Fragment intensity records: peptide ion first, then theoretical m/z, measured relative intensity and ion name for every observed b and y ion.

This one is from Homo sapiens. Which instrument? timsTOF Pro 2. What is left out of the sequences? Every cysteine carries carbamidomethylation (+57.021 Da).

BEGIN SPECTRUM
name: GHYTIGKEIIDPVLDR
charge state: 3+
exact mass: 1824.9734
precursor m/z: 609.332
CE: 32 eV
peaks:
1. 300.179 | 23 (y5 2+)
2. 358.151 | 30 (b3)
3. 403.230 | 12 (y3)
4. 443.725 | 21 (b8 2+)
5. 459.199 | 4 (b4)
6. 500.267 | 25 (b9 2+)
7. 502.298 | 4 (y4)
8. 572.283 | 20 (b5)
9. 599.346 | 49 (y10 2+)
10. 599.351 | 100 (y5)
11. 614.322 | 22 (b11 2+)
12. 627.856 | 20 (y11 2+)
13. 629.304 | 14 (b6)
14. 684.398 | 12 (y12 2+)
15. 714.378 | 21 (y6)
16. 734.922 | 4 (y13 2+)
17. 757.399 | 4 (b7)
18. 816.454 | 5 (y14 2+)
19. 826.438 | 14 (b15 2+)
20. 827.462 | 4 (y7)
21. 886.442 | 4 (b8)
22. 940.546 | 8 (y8)
23. 999.526 | 14 (b9)
24. 1069.589 | 27 (y9)
END SPECTRUM

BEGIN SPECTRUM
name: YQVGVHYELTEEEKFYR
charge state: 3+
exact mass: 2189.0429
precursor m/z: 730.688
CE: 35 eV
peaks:
1. 292.129 | 33 (b2)
2. 338.182 | 31 (y2)
3. 448.219 | 44 (b4)
4. 485.251 | 94 (y3)
5. 551.264 | 55 (y8 2+)
6. 607.806 | 99 (y9 2+)
7. 613.346 | 68 (y4)
8. 672.328 | 100 (y10 2+)
9. 724.838 | 18 (b12 2+)
10. 742.388 | 12 (y5)
11. 753.859 | 61 (y11 2+)
12. 822.389 | 33 (y12 2+)
13. 871.431 | 56 (y6)
14. 871.923 | 98 (y13 2+)
15. 900.434 | 27 (y14 2+)
16. 949.968 | 66 (y15 2+)
17. 976.452 | 56 (b8)
18. 1000.473 | 38 (y7)
19. 1101.521 | 12 (y8)
20. 1214.605 | 41 (y9)
21. 1343.648 | 34 (y10)
22. 1506.711 | 49 (y11)
END SPECTRUM

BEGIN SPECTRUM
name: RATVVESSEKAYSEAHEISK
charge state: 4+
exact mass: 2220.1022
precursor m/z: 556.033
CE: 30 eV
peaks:
1. 234.145 | 42 (y2)
2. 307.169 | 11 (y5 2+)
3. 329.193 | 32 (b3)
4. 347.229 | 63 (y3)
5. 428.262 | 79 (b4)
6. 450.725 | 93 (y8 2+)
7. 476.271 | 53 (y4)
8. 527.330 | 67 (b5)
9. 532.256 | 54 (y9 2+)
10. 567.775 | 15 (y10 2+)
11. 613.330 | 12 (y5)
12. 631.822 | 11 (y11 2+)
13. 656.373 | 44 (b6)
14. 684.367 | 100 (y6)
15. 743.405 | 45 (b7)
16. 847.897 | 45 (y15 2+)
17. 873.426 | 73 (b16 2+)
18. 900.442 | 54 (y8)
19. 959.479 | 52 (b9)
20. 1063.505 | 42 (y9)
21. 1134.543 | 11 (y10)
END SPECTRUM

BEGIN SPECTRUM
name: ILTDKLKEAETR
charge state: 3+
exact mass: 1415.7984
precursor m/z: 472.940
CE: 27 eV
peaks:
1. 276.167 | 18 (y2)
2. 405.209 | 18 (y3)
3. 423.738 | 26 (y7 2+)
4. 476.246 | 8 (y4)
5. 487.785 | 76 (y8 2+)
6. 545.299 | 16 (y9 2+)
7. 571.345 | 24 (b5)
8. 595.822 | 100 (y10 2+)
9. 605.289 | 41 (y5)
10. 652.364 | 59 (y11 2+)
11. 733.384 | 62 (y6)
12. 846.468 | 34 (y7)
13. 974.563 | 36 (y8)
14. 1089.590 | 34 (y9)
END SPECTRUM

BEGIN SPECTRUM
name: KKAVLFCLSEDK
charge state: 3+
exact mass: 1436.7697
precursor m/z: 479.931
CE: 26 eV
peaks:
1. 257.197 | 60 (b2)
2. 262.140 | 92 (y2)
3. 376.168 | 28 (y6 2+)
4. 478.214 | 55 (y4)
5. 540.387 | 51 (b5)
6. 591.297 | 47 (y10 2+)
7. 591.298 | 52 (y5)
8. 655.345 | 100 (y11 2+)
9. 687.455 | 11 (b6)
10. 751.329 | 42 (y6)
11. 847.486 | 26 (b7)
12. 898.398 | 12 (y7)
END SPECTRUM